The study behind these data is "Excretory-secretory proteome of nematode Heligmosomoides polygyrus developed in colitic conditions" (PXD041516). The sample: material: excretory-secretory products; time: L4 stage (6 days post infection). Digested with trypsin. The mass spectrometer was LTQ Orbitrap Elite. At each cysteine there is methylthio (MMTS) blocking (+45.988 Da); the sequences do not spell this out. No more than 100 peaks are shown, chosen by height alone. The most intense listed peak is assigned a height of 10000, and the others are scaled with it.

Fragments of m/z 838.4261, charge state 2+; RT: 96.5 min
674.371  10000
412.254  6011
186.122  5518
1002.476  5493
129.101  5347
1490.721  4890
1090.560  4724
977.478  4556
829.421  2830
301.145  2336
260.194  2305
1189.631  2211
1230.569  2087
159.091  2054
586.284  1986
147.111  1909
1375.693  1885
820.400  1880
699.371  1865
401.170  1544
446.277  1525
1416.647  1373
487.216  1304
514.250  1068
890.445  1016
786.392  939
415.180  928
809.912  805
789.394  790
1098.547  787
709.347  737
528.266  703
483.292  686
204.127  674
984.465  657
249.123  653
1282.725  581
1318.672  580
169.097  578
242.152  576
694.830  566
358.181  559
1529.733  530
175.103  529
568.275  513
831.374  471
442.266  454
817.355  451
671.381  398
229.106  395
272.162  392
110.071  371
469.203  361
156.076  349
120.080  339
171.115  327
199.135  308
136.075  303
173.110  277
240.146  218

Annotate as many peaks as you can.
y1 (147.111); y2 (260.194); y3 (446.277); y5 (674.371); y6 (789.394); y7 (890.445); y8 (977.478); y9 (1090.560); y10 (1189.631); y11 (1318.672); y12 (1375.693); y13 (1490.721); y14^2+ (809.912); b2 (186.122); b5 (487.216); b6 (586.284); b7 (699.371); b8 (786.392); b10 (1002.476); b12 (1230.569); b13 (1416.647); b14 (1529.733); y1-H2O (129.101); b2-NH3 (169.097); b5-H2O (469.203); b6-H2O (568.275); b10-H2O (984.465); prec-H2O^2+ (829.421); N(+0.98)GEV internal (401.170); PMW internal (415.180); PMWI internal (528.266); immonium W (159.091)

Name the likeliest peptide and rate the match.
{"GKN(+0.98)GEVLSTDPMWIK": "90%"}

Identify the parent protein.
Apyrase (A0A183G8J6), residues 148 to 162 (shared; other genes: 1).